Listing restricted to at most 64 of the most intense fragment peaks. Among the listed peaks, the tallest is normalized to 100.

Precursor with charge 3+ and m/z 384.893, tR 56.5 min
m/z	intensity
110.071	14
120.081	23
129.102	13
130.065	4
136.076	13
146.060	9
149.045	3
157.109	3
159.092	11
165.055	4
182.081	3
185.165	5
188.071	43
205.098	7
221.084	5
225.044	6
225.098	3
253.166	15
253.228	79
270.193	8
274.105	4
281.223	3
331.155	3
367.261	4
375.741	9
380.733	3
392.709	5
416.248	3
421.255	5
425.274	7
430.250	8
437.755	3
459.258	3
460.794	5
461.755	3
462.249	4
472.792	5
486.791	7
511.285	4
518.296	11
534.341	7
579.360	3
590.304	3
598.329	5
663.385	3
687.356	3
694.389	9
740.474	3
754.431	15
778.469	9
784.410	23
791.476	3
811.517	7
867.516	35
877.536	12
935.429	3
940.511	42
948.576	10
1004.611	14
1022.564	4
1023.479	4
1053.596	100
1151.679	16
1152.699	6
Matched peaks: 159.092 (immonium W) | 185.165 (a2) | 205.098 (y1) | 392.709 (y7++) | 461.755 (y8-H2O++) | 462.249 (y8-NH3++) | 518.296 (y9-H2O++) | 590.304 (y5) | 687.356 (y6) | 784.410 (y7) | 940.511 (y8) | 948.576 (b9) | 1053.596 (y9)
First choice: VLRPPGTARW
Probability correct: 98%
Theoretical neutral mass: 1151.6564 Da
Intensity explained: 32%
Backbone bonds with an ion: 6 of 9
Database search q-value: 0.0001
Observed mass: 1151.657 Da
Residues whose order the peaks leave open: G6-R9

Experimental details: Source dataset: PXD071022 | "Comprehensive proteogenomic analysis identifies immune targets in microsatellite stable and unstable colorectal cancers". The sample analysed here came from Homo sapiens. Sample details: material: primary tumor tissue (colon); clinical group: colorectal adenocarcinoma; extract: HLA class I peptides (W6/32 immunoprecipitation). No digest: the peptides were measured without adding a protease. Measured on Orbitrap Ascend.